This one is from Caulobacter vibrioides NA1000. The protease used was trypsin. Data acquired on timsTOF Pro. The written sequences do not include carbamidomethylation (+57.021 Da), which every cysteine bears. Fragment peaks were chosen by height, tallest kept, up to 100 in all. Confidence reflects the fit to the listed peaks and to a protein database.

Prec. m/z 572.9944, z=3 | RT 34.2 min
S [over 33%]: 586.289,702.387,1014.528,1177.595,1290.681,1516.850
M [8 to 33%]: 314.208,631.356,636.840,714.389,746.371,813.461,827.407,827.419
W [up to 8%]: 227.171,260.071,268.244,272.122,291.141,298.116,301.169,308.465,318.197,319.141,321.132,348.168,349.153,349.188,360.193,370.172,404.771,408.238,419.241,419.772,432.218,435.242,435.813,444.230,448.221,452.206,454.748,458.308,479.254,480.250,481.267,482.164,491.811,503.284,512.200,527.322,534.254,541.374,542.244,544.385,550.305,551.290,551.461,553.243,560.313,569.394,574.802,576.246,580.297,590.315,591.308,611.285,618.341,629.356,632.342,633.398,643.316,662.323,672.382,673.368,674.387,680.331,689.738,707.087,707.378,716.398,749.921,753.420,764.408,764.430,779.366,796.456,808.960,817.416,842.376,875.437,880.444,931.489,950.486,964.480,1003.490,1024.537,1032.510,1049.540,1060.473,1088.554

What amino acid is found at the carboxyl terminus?
That is arginine (R).

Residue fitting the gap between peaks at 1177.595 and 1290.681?
The step is 113.086; leucine or isoleucine (L/I) has residue mass 113.084 and matches it.

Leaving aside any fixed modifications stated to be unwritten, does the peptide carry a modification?
No, none.

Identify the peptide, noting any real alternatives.
TVLILYGGSVKPENAR (high, 99%)

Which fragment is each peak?
b3 (314.208); y6-NH3²⁺ (349.188); y9²⁺ (479.254); y11-H2O²⁺ (580.297); y5 (586.289); y12-H2O²⁺ (636.840); y13²⁺ (702.387); y6 (714.389); y14-H2O²⁺ (749.921); y7 (813.461); y10 (1014.528); y11 (1177.595); y12 (1290.681); y14 (1516.850)

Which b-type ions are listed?
b3.

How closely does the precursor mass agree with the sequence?
The calculated value is m/z 572.9929, and the resulting error is +2.5 ppm.

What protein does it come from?
Triosephosphate isomerase (tpiA, Q9A733), residues 208 to 223.

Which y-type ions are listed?
y5, y6, y7, y9, y10, y11, y12, y13 and y14.